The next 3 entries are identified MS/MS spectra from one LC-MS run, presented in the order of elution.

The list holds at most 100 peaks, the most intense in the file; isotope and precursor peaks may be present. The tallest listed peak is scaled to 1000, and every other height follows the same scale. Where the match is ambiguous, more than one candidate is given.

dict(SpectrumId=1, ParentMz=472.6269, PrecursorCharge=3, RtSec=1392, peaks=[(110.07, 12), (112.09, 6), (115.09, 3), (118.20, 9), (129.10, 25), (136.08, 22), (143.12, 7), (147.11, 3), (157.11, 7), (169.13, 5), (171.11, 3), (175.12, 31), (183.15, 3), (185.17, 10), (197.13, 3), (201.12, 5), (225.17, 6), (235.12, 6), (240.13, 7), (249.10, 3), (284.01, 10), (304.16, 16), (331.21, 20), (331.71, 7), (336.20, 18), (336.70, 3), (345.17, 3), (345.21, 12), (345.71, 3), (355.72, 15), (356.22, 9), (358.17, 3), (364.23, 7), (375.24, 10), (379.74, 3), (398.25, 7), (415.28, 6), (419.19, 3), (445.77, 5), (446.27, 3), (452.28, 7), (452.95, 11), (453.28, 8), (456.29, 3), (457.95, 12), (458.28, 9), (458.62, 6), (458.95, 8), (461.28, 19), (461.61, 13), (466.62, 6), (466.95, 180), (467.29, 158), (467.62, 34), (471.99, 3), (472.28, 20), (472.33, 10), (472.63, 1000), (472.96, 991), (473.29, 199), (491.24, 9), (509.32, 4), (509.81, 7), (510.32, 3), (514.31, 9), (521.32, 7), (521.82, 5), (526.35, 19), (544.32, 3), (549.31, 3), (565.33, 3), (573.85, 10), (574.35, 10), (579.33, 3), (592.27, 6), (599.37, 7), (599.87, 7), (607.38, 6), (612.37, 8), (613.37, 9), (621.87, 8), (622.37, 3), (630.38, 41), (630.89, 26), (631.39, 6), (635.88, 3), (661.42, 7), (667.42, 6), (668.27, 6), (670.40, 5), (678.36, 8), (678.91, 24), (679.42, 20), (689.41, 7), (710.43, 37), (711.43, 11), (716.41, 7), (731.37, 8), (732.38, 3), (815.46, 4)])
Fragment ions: 175.12: y1 +R, 375.24: y3 +VT, 364.23: y6 2+ +PVR, 445.77: y7 2+ +Y, 509.81: y8 2+ +K, 573.85: y9 2+ +Q, 630.38: y10 2+ +L, 398.25: b3 +RLQ, 526.35: b4 +K, 689.41: b5 +Y, 345.21: b5 2+, 521.32: b8 2+ +PVR, 157.11: y1-H2O, 514.31: y4-NH3, 613.37: y5-NH3, 710.43: y6-NH3, 355.72: y6-NH3 2+, 565.33: y9-NH3 2+, 621.87: y10-NH3 2+, 509.32: b4-NH3, 336.20: b5-H2O 2+, 612.37: b10-H2O 2+, 661.42: a5, 466.62: prec-H2O 3+, 466.95: prec-NH3 3+, 472.63: prec 3+, 169.13: internal PV-CO, 197.13: internal PV, 201.12: internal VT, 456.29: internal VRVT, 112.09: Imm-R-NH3, 136.08: Imm-Y, 336.70: b5-H2O 2+ isotope, 345.71: b5 2+ isotope, 356.22: y6-NH3 2+ isotope, 446.27: y7 2+ isotope, 467.29: prec-NH3 3+ isotope, 467.62: prec-NH3 3+ 2nd isotope, 472.96: prec 3+ isotope, 473.29: prec 3+ 2nd isotope, 510.32: y8 2+ isotope, 521.82: b8 2+ isotope, 574.35: y9 2+ isotope, 622.37: y10-NH3 2+ isotope, 630.89: y10 2+ isotope, 631.39: y10 2+ 2nd isotope, 711.43: y6-NH3 isotope
First choice: RLQKYPVRVTR - confident

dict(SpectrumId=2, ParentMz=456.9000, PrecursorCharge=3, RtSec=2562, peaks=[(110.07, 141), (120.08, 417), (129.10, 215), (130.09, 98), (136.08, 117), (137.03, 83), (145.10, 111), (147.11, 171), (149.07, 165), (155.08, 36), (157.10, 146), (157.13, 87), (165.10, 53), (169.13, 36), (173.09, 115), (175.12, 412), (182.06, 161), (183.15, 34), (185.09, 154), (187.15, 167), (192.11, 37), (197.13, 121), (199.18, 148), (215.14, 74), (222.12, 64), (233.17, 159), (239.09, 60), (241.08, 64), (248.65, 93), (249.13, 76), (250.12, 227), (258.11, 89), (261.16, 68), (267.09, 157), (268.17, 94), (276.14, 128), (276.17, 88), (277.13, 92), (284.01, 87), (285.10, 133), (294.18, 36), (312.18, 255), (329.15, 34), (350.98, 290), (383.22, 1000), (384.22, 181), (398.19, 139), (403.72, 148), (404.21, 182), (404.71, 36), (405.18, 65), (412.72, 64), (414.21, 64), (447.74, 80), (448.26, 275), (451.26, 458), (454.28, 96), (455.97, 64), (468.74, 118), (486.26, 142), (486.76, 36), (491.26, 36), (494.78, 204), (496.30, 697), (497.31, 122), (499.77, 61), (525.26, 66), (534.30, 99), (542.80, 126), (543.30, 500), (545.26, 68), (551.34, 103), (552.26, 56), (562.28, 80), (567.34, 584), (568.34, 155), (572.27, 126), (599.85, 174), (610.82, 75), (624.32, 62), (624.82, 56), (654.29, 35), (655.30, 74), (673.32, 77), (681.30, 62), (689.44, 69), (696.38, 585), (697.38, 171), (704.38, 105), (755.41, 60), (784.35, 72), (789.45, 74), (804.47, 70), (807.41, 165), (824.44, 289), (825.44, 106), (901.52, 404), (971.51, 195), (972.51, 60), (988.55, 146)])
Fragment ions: 175.12: y1 +R, 312.18: y2 +H, 383.22: y3 +A, 192.11: y3 2+, 496.30: y4 +I, 248.65: y4 2+, 567.34: y5 +A, 696.38: y6 +E, 824.44: y7 +Q, 412.72: y7 2+, 971.51: y8 +F, 486.26: y8 2+, 542.80: y9 2+ +L, 285.10: b2 +M[Oxidation]H, 398.19: b3 +L, 545.26: b4 +F, 673.32: b5 +Q, 807.41: y7-NH3, 403.72: y7-H2O 2+, 404.21: y7-NH3 2+, 267.09: b2-H2O, 655.30: b5-H2O, 784.35: b6-H2O, 233.17: internal LF-CO, 258.11: internal QE, 261.16: internal LF, 276.14: internal FQ, 329.15: internal QEA, 405.18: internal FQE, 110.07: Imm-H, 120.08: Imm-F, 384.22: y3 isotope, 404.71: y7-NH3 2+ isotope, 486.76: y8 2+ isotope, 497.31: y4 isotope, 568.34: y5 isotope, 697.38: y6 isotope, 825.44: y7 isotope, 972.51: y8 isotope
First choice: M[Oxidation]HLFQEAIAHR - confident

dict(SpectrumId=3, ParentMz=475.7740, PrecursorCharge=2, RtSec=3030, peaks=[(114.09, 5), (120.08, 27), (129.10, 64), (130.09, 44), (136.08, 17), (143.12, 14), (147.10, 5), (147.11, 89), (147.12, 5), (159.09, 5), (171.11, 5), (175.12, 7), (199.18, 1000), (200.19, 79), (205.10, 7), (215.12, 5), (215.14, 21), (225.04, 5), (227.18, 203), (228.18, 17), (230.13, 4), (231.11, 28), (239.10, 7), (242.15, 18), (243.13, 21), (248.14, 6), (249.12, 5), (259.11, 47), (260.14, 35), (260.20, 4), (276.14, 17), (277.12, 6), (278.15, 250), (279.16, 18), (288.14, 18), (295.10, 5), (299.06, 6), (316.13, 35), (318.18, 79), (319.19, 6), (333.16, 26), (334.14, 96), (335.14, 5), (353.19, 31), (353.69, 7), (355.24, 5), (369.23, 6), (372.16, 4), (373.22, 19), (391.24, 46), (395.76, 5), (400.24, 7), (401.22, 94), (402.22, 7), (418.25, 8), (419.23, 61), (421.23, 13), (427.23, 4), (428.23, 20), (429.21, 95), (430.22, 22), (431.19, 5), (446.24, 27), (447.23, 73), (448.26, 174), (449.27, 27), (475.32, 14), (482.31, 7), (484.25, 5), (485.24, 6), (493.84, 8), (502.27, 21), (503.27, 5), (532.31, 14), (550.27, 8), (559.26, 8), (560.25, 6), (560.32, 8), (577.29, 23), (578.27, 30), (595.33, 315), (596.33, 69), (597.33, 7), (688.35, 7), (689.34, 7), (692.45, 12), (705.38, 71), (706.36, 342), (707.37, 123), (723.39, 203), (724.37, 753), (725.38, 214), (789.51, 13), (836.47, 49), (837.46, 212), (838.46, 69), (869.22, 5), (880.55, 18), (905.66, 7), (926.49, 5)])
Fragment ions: 147.11: y1 +K, 278.15: y2 +M, 391.24: y3 +L, 448.26: y4 +G, 595.33: y5 +F, 724.37: y6 +Q[Deamidated], 837.46: y7 +I, 419.23: y7 2+, 227.18: b2 +LI, 129.10: y1-H2O, 130.09: y1-NH3, 260.14: y2-H2O, 199.18: a2, 143.12: internal GL-CO, 171.11: internal GL, 205.10: internal FG, 215.14: internal IQ[Deamidated]-CO, 243.13: internal IQ[Deamidated], 249.12: internal Q[Deamidated]F-CO, 277.12: internal Q[Deamidated]F, 318.18: internal FGL, 334.14: internal Q[Deamidated]FG, 447.23: internal IQ[Deamidated]FG, 120.08: Imm-F, 200.19: a2 isotope, 228.18: b2 isotope, 279.16: y2 isotope, 319.19: internal FGL isotope, 335.14: internal Q[Deamidated]FG isotope, 596.33: y5 isotope, 725.38: y6 isotope, 838.46: y7 isotope
First choice: LIQ[Deamidated]FGLMK - fairly confident

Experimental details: Sample species: Homo sapiens. Digestion enzyme: trypsin. The data were collected using HCD fragmentation.